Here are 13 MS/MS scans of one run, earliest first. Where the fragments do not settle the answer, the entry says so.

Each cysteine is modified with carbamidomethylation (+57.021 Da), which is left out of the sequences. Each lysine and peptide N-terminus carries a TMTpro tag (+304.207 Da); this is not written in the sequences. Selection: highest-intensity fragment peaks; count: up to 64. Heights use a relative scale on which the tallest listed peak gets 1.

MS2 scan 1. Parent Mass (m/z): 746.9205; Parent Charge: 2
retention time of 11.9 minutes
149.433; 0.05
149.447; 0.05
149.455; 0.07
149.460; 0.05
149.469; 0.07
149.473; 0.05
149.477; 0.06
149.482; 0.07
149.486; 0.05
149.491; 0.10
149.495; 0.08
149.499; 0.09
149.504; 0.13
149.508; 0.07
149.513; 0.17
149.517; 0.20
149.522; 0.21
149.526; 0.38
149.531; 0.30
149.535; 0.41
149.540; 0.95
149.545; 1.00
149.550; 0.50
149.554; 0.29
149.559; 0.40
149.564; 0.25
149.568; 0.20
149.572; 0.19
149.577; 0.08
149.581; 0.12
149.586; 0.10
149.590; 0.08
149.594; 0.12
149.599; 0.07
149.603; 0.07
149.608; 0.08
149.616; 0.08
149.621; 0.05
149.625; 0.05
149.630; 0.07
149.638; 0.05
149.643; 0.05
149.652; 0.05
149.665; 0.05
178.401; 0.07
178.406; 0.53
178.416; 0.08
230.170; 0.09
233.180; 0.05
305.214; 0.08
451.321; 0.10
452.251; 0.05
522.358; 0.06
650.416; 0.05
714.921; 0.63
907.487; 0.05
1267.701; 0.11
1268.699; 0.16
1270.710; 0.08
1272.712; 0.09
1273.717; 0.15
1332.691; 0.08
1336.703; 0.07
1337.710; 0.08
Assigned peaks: 714.921 (parent-64(2+)); 451.321 (y1); 305.214 (tag ion); 522.358 (y2); 907.487 (b5-64); 452.251 (b1); 650.416 (y3)
Proposed sequence: M(+15.99)VYEQAK 40%; else another sequence or form 60%

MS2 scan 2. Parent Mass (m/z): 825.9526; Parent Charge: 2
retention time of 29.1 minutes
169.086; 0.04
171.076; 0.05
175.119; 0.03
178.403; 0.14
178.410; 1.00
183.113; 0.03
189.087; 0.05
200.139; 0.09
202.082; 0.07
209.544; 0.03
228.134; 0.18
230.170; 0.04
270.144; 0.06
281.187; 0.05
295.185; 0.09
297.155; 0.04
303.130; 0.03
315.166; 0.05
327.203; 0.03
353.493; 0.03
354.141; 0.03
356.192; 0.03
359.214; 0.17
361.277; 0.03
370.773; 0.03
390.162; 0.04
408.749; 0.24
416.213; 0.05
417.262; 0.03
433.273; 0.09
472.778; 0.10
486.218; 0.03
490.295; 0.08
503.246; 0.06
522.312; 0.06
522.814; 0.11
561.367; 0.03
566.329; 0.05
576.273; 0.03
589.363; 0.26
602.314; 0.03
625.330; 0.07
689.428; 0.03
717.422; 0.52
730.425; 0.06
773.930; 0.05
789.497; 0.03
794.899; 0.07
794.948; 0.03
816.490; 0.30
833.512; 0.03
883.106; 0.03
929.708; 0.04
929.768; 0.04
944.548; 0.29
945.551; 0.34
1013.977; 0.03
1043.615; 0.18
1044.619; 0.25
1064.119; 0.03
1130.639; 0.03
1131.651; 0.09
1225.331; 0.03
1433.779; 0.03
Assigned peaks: 717.422 (b4); 945.551 (b6 isotope); 816.490 (b5); 944.548 (b6); 589.363 (b3); 1043.615 (b7); 433.273 (b1); 490.295 (b2); 503.246 (y5-18); 315.166 (y3-18); 416.213 (internal QVST); 390.162 (internal STSN); 356.192 (internal QVQ); 303.130 (internal TSN); 689.428 (a4); 561.367 (a3); 327.203 (internal VQV); 1130.639 (b8)
Proposed sequence: QGVQVQVSTSNIS 99%

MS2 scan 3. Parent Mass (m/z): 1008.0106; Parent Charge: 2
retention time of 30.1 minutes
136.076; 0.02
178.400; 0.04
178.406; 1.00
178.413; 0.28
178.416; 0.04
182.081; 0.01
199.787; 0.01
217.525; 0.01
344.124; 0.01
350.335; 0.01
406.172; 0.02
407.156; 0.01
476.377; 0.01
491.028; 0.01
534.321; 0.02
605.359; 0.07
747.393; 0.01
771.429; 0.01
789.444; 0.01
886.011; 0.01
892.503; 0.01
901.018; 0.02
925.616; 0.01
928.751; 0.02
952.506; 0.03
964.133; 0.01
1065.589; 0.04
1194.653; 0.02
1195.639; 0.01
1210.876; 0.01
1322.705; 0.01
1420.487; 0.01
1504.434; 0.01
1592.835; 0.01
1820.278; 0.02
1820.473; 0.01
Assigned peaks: 605.359 (b3); 1065.589 (b7); 952.506 (b6); 534.321 (b2); 406.172 (y3-18); 136.076 (imm(Y)); 789.444 (b5); 182.081 (y1); 407.156 (y3-17); 771.429 (b5-18)
Proposed sequence: TQAPSYLQQNGVQNY 90%

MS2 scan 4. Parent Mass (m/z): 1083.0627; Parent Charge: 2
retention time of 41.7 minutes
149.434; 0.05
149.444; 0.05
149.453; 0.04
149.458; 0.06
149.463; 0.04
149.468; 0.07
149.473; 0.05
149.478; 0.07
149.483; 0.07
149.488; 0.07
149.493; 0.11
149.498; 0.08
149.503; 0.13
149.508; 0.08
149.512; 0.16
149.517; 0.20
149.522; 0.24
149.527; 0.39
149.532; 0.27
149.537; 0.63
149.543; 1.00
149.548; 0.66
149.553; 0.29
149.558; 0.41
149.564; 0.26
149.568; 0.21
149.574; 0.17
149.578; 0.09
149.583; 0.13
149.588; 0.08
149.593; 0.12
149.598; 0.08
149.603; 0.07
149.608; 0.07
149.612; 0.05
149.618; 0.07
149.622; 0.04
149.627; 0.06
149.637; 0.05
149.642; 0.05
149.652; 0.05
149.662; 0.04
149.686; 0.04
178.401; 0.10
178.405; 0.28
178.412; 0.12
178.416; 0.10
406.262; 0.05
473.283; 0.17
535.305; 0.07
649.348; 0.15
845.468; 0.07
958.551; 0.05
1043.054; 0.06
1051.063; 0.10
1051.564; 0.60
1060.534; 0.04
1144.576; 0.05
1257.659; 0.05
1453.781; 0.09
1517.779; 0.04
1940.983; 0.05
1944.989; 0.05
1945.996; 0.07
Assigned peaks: 473.283 (y4); 649.348 (b3); 1051.063 (parent-64(2+)); 845.468 (b5); 535.305 (b2); 958.551 (b6); 406.262 (b1); 1060.534 (y10)
Proposed sequence: TENPVIM(+15.99)GLSSQN(+0.98)GQLR 75%; else TENPVIM(+15.99)GLSSQ(+0.98)NGQLR 5%; else another sequence or form 20%
Same sequence; the site is what is uncertain.

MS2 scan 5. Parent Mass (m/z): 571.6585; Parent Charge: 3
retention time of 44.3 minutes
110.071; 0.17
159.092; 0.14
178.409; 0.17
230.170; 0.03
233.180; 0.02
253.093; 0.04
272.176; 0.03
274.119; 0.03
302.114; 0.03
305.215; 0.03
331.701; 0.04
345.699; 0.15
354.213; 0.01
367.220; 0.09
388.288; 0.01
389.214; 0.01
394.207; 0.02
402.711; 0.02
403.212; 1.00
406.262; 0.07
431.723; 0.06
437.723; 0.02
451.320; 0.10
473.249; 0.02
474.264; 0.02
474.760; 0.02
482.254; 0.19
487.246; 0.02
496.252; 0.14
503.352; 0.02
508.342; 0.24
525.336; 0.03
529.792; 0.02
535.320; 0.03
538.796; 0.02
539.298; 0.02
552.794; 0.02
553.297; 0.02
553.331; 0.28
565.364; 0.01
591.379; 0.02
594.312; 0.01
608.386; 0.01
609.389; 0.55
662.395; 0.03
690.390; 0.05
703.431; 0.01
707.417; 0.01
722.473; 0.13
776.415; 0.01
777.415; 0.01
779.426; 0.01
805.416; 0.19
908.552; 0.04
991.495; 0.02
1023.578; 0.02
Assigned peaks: 403.212 (b4(2+)); 609.389 (y3); 553.331 (b2); 508.342 (y2); 805.416 (b4); 110.071 (imm(H)); 345.699 (b3(2+)); 159.092 (imm(W)); 496.252 (b5(2+)); 722.473 (y4); 451.320 (y1); 406.262 (b1); 690.390 (b3); 253.093 (internal HD); 908.552 (y5); 274.119 (internal DW-28); 305.215 (tag ion); 525.336 (a2); 302.114 (internal DW); 662.395 (a3); 535.320 (b2-18); 553.297 (b6(2+) isotope); 991.495 (b5); 591.379 (y3-18); 552.794 (b6(2+)); 1023.578 (y6); 394.207 (b4-18(2+)); 487.246 (b5-18(2+)); 594.312 (b7-18(2+))
Proposed sequence: TFHDWITGK 99%

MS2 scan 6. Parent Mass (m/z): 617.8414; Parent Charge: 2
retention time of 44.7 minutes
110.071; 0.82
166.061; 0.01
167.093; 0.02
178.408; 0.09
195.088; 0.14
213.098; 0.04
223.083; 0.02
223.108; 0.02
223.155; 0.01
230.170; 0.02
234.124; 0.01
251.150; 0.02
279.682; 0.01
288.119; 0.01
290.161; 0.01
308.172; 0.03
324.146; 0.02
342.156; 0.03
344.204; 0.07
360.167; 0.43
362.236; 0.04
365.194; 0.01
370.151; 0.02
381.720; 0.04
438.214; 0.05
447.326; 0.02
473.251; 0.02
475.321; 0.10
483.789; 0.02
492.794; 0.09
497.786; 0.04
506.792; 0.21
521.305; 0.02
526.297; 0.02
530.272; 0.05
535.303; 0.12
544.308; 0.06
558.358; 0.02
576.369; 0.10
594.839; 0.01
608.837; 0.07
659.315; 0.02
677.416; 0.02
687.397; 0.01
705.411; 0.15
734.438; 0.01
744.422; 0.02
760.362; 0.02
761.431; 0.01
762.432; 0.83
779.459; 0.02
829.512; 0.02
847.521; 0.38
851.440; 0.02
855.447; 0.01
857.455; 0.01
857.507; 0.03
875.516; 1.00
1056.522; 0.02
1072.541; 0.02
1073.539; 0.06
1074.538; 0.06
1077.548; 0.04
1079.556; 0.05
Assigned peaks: 875.516 (b6); 762.432 (b5); 110.071 (imm(H)); 360.167 (y3); 847.521 (a6); 506.792 (b7(2+)); 705.411 (b4); 195.088 (internal HG); 535.303 (b8(2+)); 576.369 (b3); 475.321 (b2); 608.837 (parent-18(2+)); 530.272 (y5); 497.786 (b7-18(2+)); 362.236 (b1); 342.156 (y3-18); 308.172 (internal GLH); 857.507 (b6-18); 251.150 (internal LH); 447.326 (a2); 558.358 (b3-18); 744.422 (b5-18); 760.362 (y7); 677.416 (a4); 659.315 (y6); 167.093 (internal HG-28); 473.251 (y4); 223.108 (y2); 526.297 (b8-18(2+)); 734.438 (a5); 687.397 (b4-18); 223.155 (internal LH-28); 288.119 (internal TEG); 365.194 (internal GLHG)
Proposed sequence: GLTEGLHGF 99%

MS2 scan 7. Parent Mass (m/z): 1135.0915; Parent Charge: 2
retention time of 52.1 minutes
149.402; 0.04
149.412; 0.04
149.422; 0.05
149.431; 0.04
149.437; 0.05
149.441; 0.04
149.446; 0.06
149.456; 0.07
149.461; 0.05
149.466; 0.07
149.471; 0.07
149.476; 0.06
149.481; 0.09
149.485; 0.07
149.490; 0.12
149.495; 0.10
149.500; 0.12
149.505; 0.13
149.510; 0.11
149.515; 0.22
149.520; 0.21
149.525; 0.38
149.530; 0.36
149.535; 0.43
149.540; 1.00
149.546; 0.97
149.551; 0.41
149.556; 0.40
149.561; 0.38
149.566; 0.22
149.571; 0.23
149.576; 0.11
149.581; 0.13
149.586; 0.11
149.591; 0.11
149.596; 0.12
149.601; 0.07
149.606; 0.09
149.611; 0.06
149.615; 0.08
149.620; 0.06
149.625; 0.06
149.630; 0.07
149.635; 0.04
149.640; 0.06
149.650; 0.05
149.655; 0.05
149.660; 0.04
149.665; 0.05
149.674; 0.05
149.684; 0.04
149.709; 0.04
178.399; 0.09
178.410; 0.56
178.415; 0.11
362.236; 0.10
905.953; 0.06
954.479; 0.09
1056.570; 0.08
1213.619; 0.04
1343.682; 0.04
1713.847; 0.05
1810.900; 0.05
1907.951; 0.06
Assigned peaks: no ion series assigned
Proposed sequence: unknown

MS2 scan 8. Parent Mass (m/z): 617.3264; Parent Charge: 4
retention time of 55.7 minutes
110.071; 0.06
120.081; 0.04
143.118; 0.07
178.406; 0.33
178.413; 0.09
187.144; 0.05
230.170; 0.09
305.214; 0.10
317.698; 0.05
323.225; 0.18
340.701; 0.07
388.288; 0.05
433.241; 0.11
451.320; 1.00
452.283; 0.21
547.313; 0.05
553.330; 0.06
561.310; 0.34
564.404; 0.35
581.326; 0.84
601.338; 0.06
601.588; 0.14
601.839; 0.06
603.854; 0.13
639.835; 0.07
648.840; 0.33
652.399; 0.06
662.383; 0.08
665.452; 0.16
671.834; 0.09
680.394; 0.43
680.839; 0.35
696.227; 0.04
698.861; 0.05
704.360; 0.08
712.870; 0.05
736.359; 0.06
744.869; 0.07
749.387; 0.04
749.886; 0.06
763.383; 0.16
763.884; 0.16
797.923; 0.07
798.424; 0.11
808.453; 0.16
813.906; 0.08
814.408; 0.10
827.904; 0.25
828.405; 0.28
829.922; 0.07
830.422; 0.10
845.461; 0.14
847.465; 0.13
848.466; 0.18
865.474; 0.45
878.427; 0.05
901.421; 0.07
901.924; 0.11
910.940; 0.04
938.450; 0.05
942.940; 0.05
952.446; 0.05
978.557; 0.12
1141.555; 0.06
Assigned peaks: 451.320 (y1); 581.326 (b2); 865.474 (b5); 680.394 (b3); 680.839 (y9(2+)); 564.404 (y2); 648.840 (y9-64(2+)); 452.283 (b1); 808.453 (b4); 665.452 (y3); 847.465 (b5-18); 978.557 (b6); 798.424 (y12-64(2+) isotope); 305.214 (tag ion); 830.422 (y12(2+) isotope); 671.834 (y9-18(2+)); 662.383 (b3-18); 829.922 (y12(2+)); 797.923 (y12-64(2+)); 744.869 (y10(2+)); 652.399 (a3); 553.330 (a2); 736.359 (y10-17(2+)); 712.870 (y10-64(2+)); 120.081 (imm(F)); 696.227 (internal PNGE(+21.98)EM(+15.99))
Proposed sequence: FEVQGLQPNGEEM(+15.99)TLK plus a sodium ion in place of a proton (+21.982 Da), site not determined 90%

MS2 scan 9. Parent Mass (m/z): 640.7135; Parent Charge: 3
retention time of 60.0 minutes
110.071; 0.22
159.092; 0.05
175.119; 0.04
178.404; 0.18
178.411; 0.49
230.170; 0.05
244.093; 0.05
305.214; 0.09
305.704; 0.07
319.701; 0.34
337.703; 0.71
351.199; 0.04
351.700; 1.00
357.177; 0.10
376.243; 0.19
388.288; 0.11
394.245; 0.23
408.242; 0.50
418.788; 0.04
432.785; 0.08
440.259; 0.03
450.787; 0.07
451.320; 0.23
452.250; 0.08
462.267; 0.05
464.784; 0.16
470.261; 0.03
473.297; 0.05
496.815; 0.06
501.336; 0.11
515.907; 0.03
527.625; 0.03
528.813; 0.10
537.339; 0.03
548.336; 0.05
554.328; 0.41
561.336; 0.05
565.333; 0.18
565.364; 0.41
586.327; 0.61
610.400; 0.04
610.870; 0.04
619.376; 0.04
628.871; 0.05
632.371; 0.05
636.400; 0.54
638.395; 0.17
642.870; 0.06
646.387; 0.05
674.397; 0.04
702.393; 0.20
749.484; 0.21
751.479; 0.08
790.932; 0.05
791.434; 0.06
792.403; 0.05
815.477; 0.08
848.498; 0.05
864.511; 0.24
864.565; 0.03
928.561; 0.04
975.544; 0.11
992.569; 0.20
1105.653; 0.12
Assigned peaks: 351.700 (b3(2+)); 586.327 (b7(2+)); 636.400 (y3); 408.242 (b4(2+)); 565.364 (y2); 864.511 (y5); 451.320 (y1); 110.071 (imm(H)); 749.484 (y4); 702.393 (b3); 992.569 (y6); 565.333 (b2); 638.395 (b3-64); 464.784 (b5(2+)); 1105.653 (y7); 975.544 (y6-17); 501.336 (b2-64); 528.813 (b6(2+)); 357.177 (internal LQD); 305.214 (tag ion); 452.250 (b1); 815.477 (b4); 751.479 (b4-64); 642.870 (b8(2+)); 548.336 (y2-17); 244.093 (internal QD); 619.376 (y3-17); 928.561 (b5); 674.397 (a3); 470.261 (internal LLQD); 537.339 (a2); 864.565 (b5-64)
Proposed sequence: M(+15.99)LHLLQDLANK 99%

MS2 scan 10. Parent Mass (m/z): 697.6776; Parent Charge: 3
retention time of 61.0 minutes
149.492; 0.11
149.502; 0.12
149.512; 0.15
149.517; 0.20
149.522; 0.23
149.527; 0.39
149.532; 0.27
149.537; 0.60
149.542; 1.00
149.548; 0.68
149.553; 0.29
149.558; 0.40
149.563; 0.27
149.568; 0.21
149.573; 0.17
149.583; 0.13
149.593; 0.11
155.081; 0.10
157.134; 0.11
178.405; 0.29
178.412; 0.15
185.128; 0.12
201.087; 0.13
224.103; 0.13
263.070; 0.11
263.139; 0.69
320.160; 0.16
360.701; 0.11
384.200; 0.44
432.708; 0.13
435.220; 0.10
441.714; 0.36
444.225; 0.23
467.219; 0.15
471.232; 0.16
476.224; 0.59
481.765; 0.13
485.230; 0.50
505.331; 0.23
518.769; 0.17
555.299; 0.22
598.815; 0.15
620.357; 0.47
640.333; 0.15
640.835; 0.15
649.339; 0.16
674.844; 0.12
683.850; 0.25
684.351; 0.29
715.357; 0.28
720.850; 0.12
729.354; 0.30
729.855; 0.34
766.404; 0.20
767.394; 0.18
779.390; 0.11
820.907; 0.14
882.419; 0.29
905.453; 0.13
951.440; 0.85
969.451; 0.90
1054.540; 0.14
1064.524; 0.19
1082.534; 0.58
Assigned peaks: 263.139 (y2); 729.855 (b10(2+) isotope); 729.354 (b10(2+)); 555.299 (b7(2+)); 320.160 (y3); 649.339 (b9(2+)); 640.835 (b9-18(2+) isotope); 598.815 (b8(2+)); 640.333 (b9-18(2+)); 481.765 (b6(2+)); 360.701 (b4(2+))
Proposed sequence: RGSDELFSTCVTNGPF 90%

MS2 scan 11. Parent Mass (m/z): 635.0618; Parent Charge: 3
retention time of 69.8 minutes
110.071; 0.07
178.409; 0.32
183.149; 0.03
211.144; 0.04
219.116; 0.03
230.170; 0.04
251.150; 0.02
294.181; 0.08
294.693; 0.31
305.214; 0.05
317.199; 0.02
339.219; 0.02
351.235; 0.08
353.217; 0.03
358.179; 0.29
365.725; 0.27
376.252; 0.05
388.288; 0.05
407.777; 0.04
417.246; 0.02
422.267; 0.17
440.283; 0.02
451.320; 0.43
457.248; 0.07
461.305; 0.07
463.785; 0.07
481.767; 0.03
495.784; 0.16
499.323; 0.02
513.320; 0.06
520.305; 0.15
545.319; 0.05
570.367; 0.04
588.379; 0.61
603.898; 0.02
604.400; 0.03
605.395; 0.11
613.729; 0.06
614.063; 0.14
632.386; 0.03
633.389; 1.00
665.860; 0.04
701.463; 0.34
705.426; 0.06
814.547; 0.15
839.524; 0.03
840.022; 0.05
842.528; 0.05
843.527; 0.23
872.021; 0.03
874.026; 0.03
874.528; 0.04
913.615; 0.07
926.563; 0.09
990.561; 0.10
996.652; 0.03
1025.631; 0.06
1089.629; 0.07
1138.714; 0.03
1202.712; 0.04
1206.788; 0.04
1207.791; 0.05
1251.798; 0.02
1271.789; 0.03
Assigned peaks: 633.389 (b4); 588.379 (y2); 451.320 (y1); 701.463 (y3); 294.693 (y2(2+)); 358.179 (internal PLM(+15.99)); 843.527 (b6); 814.547 (y4); 520.305 (b3); 605.395 (a4); 990.561 (b7); 926.563 (b7-64); 351.235 (y3(2+)); 1089.629 (b8); 913.615 (y5); 457.248 (internal PLM(+15.99)V); 110.071 (imm(H)); 613.729 (parent-64(3+)); 1025.631 (b8-64); 305.214 (tag ion); 1207.791 (y8-64 isotope); 376.252 (b1); 1206.788 (y8-64); 211.144 (internal LP); 570.367 (y2-18); 407.777 (y4(2+)); 1202.712 (b9); 996.652 (y6-64); 1138.714 (b9-64); 183.149 (internal LP-28); 1251.798 (b10-64); 251.150 (internal IH)
Proposed sequence: ASGLPLM(+15.99)VIIHK 99%

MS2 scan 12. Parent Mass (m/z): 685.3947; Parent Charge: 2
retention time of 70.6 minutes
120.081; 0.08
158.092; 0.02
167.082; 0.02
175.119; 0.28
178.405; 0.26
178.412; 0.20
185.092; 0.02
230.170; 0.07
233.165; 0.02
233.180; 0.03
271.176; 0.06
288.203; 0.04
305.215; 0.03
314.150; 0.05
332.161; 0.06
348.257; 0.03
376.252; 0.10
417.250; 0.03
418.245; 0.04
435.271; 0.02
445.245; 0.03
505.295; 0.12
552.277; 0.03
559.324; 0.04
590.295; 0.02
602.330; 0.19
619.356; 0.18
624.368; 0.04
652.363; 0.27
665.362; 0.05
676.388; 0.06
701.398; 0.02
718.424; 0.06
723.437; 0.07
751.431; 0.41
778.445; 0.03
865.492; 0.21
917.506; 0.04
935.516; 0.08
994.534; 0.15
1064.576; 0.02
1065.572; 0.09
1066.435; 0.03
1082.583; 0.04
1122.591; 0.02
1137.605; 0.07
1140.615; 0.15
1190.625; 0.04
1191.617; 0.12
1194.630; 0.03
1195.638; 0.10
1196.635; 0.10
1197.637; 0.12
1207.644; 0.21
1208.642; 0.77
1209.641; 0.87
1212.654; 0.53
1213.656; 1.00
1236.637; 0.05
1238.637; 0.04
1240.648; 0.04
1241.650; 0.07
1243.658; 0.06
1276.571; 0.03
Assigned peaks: 751.431 (b4); 175.119 (y1); 652.363 (b3); 865.492 (y7); 602.330 (y5-17); 619.356 (y5); 994.534 (y8); 505.295 (b2); 376.252 (b1); 120.081 (imm(F)); 935.516 (b6); 723.437 (a4); 676.388 (parent-18(2+)); 718.424 (y6); 271.176 (y2-17); 332.161 (internal PSF); 314.150 (internal PSF-18); 917.506 (b6-18); 1082.583 (b7); 624.368 (a3); 418.245 (y3-17); 288.203 (y2); 305.215 (tag ion); 445.245 (internal PSFL); 348.257 (a1); 435.271 (y3); 701.398 (y6-17); 158.092 (y1-17); 1064.576 (b7-18)
Proposed sequence: AEFVPSFLR 99%

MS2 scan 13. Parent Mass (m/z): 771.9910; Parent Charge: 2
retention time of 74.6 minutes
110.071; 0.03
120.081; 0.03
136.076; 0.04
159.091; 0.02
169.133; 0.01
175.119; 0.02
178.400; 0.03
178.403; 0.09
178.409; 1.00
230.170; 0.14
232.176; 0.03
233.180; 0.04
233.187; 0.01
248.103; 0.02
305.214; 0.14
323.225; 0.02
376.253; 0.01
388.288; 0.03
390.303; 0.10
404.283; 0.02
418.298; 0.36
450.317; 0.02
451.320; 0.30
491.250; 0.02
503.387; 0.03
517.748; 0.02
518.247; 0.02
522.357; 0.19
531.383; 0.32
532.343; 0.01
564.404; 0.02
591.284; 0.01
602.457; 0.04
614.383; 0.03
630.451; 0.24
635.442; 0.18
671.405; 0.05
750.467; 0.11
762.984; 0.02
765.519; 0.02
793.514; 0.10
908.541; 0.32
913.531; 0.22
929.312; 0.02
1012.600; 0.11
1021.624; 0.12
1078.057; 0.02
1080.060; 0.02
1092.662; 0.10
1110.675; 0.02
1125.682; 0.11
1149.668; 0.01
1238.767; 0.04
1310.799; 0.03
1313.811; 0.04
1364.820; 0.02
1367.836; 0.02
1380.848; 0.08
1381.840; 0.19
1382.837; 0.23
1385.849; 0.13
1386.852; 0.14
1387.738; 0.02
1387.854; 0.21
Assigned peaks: 418.298 (b1); 531.383 (b2); 908.541 (b5); 451.320 (y1); 630.451 (b3); 913.531 (y5); 522.357 (y2); 635.442 (y3); 305.214 (tag ion); 1021.624 (b6); 1012.600 (y6); 750.467 (y4); 1125.682 (y7); 390.303 (a1); 1092.662 (b7); 793.514 (b4); 136.076 (imm(Y)); 602.457 (a3); 503.387 (a2); 762.984 (parent-18(2+)); 765.519 (a4); 491.250 (internal LVYD)
Proposed sequence: LLVYDIAK 99%

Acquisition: Sample from Homo sapiens. The study asks whether O-acetyl-ADP-ribose, a byproduct of sirtuin deacetylation, and related metabolites bind proteins. HCT116 cell lysates were treated with water or each metabolite, heated over a temperature gradient, and the soluble proteome was quantified in one TMTpro multiplex using a proteome integral solubility (PISA) assay. The runs are basic reversed-phase fractions of that single multiplex. The sample: strain: HCT116; material: cell lysate; extract: soluble fraction after 48-58 °C heat gradient; multiplexed treatments: water control, O-acetyl-ADP-ribose, ADP-ribose, nicotinamide, NAD, AMP (1 mM each). Digested with trypsin. Measured on Orbitrap Fusion Lumos (HCD).